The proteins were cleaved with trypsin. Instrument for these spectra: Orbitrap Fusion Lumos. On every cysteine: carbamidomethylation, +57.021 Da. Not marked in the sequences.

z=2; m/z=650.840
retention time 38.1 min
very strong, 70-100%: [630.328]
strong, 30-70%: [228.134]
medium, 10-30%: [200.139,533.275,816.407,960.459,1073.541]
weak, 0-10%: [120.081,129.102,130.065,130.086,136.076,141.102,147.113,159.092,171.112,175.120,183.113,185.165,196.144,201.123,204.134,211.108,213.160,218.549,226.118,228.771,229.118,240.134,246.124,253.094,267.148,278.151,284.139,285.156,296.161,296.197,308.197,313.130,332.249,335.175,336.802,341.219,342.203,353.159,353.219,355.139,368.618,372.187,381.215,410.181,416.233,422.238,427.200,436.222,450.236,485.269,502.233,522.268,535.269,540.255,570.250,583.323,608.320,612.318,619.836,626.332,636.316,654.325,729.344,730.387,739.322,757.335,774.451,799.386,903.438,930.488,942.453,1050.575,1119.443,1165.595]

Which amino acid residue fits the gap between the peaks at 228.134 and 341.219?
Subtraction gives 113.085, which matches the residue mass of leucine or isoleucine (L/I) (113.084).

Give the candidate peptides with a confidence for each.
LNLGSWPPTMGK
P(correct): 0.99

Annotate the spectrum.
129.102 y1-18, 130.086 y1-17, 147.113 y1, 159.092 imm(W), 171.112 internal-LG, 200.139 a2, 204.134 y2, 211.108 b2-17, 228.134 b2, 278.151 internal-PPT-18, 284.139 internal-WP, 285.156 internal-NLG, 296.161 internal-PPT, 335.175 y3, 341.219 b3, 372.187 internal-NLGS, 381.215 b4-17, 427.200 internal-PPTM, 436.222 y4, 485.269 b5, 533.275 y5, 612.318 y6-18, 630.328 y6, 654.325 b6-17, 799.386 y7-17, 816.407 y7, 903.438 y8, 942.453 y9-18, 960.459 y9, 1073.541 y10

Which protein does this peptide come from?
Candidate dextranase Glycoside hydrolase family 66 (Fjoh_4431, A5FBI2), residues 479 to 490.

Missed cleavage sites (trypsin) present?
There are none.

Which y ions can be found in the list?
y1, y2, y3, y4, y5, y6, y7, y8, y9 and y10.